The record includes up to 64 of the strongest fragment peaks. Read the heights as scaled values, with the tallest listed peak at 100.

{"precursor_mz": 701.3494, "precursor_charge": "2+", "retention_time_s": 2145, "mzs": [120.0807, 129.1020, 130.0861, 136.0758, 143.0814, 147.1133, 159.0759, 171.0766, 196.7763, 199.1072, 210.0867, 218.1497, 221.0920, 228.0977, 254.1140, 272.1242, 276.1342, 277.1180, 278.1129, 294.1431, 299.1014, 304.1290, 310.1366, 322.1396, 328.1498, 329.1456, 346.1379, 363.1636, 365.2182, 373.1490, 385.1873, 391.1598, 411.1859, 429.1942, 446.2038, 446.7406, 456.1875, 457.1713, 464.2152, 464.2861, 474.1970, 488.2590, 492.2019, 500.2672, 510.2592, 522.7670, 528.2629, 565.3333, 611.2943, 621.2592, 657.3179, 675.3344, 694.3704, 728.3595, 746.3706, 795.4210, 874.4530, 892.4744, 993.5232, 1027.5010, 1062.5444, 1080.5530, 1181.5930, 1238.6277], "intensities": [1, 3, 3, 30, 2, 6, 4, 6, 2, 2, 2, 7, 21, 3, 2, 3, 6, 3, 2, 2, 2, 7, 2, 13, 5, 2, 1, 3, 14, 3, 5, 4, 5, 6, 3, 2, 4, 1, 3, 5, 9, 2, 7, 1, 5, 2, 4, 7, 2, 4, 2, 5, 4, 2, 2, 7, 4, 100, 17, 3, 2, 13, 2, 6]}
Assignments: {"120.0807": "imm. F", "129.1020": "y1-H2O", "130.0861": "y1-NH3", "136.0758": "imm. Y", "147.1133": "y1", "159.0759": "internal-GT", "199.1072": "internal-TP", "218.1497": "y2", "221.0920": "b2", "294.1431": "a3", "304.1290": "b3-H2O", "310.1366": "internal-PTE-H2O", "322.1396": "b3", "328.1498": "internal-PTE", "365.2182": "y3", "391.1598": "b4-H2O", "429.1942": "internal-TPTE", "446.7406": "y8 2+", "464.2861": "y4", "488.2590": "y9-H2O 2+", "492.2019": "b5-H2O", "528.2629": "internal-PTETV", "565.3333": "y5", "675.3344": "internal-PTETVF", "694.3704": "y6", "795.4210": "y7", "892.4744": "y8", "993.5232": "y9", "1062.5444": "y10-H2O", "1080.5530": "y10", "1181.5930": "y11", "1238.6277": "y12"}
First choice: YGTSTPTETVFAK (very high)
Formula: C63H96N14O22
Precursor mass error: +1.3 ppm
Share of listed intensity explained: 76%
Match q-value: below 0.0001
Protein: MSC1 protein (SMACR_07332, A0A8S8ZCX6)
Location: 493-505
Taxon: Sordaria macrospora
Precursor neutral mass: 1400.684 Da
Order taken from the database: none

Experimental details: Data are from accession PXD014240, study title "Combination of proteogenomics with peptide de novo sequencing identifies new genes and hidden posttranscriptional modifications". The specimen is from Sordaria macrospora. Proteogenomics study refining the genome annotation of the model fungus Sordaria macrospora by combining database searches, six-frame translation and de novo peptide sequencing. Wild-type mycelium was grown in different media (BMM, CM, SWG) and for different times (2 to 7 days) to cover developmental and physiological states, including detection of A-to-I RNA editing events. The sample: strain: R19027 (wild type); genotype: wild type; genome: PRJNA391581; material: mycelium; time: 7 days; medium: BMM liquid medium; method: trypsin digestion, pH 8. The proteins underwent trypsin digestion.